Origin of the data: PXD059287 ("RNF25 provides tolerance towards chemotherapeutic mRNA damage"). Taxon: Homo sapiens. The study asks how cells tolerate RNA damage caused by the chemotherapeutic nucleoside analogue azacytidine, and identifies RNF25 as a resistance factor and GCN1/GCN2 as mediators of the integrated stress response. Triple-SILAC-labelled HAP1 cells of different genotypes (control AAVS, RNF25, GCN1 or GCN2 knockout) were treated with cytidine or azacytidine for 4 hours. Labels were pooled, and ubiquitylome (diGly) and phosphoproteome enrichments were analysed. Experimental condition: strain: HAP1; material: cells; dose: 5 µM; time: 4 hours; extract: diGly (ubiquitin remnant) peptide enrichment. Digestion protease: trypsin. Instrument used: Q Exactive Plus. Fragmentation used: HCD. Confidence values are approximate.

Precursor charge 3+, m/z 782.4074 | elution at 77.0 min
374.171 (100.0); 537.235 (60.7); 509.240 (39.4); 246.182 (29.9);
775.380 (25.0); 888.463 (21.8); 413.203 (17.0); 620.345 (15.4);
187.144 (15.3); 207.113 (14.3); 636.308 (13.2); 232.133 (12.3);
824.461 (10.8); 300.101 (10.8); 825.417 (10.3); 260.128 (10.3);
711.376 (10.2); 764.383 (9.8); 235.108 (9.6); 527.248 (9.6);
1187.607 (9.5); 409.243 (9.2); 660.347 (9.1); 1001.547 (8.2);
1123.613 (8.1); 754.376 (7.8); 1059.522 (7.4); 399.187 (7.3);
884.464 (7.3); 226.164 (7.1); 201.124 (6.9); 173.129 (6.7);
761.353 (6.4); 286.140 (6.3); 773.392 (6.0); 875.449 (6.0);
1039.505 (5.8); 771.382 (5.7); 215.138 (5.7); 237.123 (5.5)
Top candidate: YAPTEAQLNAVDALIDSM(ox)SLAK(+8)
Estimated probability: 90%
Could also be: n/a
Chemical formula: C95[13C]6H165N23[15N]2O36S
Backbone bonds with an ion: 9 of 21
Organism: Homo sapiens
Observed mass: 2344.200 Da
Residues the ladder does not order: Y1-A2, P3-Q7, L8-A10, D12-A13, S17-L20, A21-K22
Ions assigned:
775.380	y7
888.463	y8
207.113	a2
824.461	y8-CH4SO
711.376	y7-CH4SO
235.108	b2
527.248	internal PTEAQ
1187.607	y11
660.347	y6
1001.547	y9
1123.613	y11-CH4SO
1059.522	b10
399.187	internal APTE
226.164	y2
761.353	b7
286.140	internal AVD